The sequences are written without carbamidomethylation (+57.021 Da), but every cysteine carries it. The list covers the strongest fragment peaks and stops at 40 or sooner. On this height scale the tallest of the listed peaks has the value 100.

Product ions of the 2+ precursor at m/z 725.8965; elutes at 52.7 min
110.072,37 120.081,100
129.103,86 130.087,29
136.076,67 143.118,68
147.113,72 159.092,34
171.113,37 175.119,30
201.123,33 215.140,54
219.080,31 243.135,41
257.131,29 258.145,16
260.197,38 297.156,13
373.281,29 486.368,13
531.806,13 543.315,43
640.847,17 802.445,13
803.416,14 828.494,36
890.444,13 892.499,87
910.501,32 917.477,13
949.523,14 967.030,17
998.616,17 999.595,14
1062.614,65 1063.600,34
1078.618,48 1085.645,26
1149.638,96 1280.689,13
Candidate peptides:
* GLMSGLM(+15.99)QMLLLK - possible
* GLMSGLMQM(+15.99)LLLK - possible
Same sequence; the site is what is uncertain.
Protein match: TraB domain-containing protein (TRABD, Q9H4I3) | Protein positions: 142-154
Peak assignments, taking the likeliest candidate: 129.103 y1-H2O, 130.087 y1-NH3, 143.118 a2, 147.113 y1, 171.113 b2, 258.145 internal-SGL, 260.197 y2, 373.281 y3, 486.368 y4, 531.806 y9++, 640.847 y11++, 892.499 y7, 1062.614 y9, 1085.645 y10-CH4SO, 1149.638 y10, 1280.689 y11

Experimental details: The sample originates from Homo sapiens. Fragmentation method: HCD.